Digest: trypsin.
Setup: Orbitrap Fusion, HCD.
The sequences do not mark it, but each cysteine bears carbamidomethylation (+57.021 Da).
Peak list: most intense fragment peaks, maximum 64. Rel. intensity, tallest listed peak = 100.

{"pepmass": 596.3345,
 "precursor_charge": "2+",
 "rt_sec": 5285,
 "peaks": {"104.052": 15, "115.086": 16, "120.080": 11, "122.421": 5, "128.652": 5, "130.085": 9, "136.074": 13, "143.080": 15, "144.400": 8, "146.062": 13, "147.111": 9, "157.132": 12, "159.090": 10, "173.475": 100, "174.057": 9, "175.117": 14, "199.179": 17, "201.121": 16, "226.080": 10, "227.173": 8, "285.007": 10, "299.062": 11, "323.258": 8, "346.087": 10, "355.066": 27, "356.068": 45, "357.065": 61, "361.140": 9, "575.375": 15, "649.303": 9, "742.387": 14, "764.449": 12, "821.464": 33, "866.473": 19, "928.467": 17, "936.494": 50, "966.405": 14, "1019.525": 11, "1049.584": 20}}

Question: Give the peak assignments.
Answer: a2 (115.09) | y1-NH3 (130.09) | Y immonium (136.07) | b2 (143.08) | y1 (147.11) | y6 (764.45) | y7 (821.46) | y8 (936.49) | y9 (1049.58)

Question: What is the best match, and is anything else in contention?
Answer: AAIDGYLDLLK [0.99]

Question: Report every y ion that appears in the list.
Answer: y1, y6, y7, y8 and y9.

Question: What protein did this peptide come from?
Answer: Ankyrin repeat and SAM domain-containing 4B-like protein (ROHU_012289, A0A498LFB4), residues 7 to 17.

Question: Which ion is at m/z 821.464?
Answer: The annotation at m/z 821.464 is y7, which stands for the last 7 residues (GYLDLLK), charge 1+.

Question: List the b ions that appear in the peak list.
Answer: b2.